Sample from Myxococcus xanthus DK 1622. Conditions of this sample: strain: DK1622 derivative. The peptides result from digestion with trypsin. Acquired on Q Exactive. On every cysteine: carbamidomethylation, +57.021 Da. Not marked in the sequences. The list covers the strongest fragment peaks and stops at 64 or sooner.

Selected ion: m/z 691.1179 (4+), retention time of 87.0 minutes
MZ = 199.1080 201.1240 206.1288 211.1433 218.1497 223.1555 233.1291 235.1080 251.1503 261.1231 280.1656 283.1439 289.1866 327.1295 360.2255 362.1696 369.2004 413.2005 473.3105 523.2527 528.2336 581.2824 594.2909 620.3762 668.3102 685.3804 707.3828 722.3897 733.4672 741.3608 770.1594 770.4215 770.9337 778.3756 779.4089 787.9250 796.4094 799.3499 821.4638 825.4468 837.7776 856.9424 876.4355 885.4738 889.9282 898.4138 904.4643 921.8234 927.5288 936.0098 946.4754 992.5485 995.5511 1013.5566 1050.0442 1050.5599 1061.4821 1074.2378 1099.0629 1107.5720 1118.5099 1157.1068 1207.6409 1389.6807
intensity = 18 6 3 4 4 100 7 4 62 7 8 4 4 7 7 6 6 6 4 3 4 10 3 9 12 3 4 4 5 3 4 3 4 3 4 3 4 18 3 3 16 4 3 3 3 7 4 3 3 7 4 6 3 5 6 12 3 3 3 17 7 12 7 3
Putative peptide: HIPTVN[Deamidated]DITTEDRELVGHLFIAAAK
ID confidence: 0.95
Runners-up: n/a
Mods: deamidation on N6
Chemical formula: C123H197N33O39
Theoretical neutral mass: 2760.4446 Da
Precursor mass error: -0.8 ppm
Intensity explained: 62%
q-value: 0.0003
Measured neutral mass: 2760.442 Da
Residues the ladder does not order: H1-I2, T10-E11, D12-V16, A24-K25
Matched peaks: internal-PT at 199.1080, y2-NH3 at 201.1240, internal-IP at 211.1433, y2 at 218.1497, a2 at 223.1555, b2 at 251.1503, y3 at 289.1866, y4 at 360.2255, internal-PTVN[Deamidated] at 413.2005, y5 at 473.3105, internal-PTVN[Deamidated]D at 528.2336, y6 at 620.3762, y7 at 733.4672, y14^2 at 770.4215, b7 at 778.3756, y23^3 at 837.7776, y16^2 at 885.4738, y9 at 927.5288, y17^2 at 936.0098, b17^2 at 946.4754, y18^2 at 992.5485, y19^2 at 1050.0442, y20-NH3^2 at 1099.0629, y20^2 at 1107.5720, y21^2 at 1157.1068, y22^2 at 1207.6409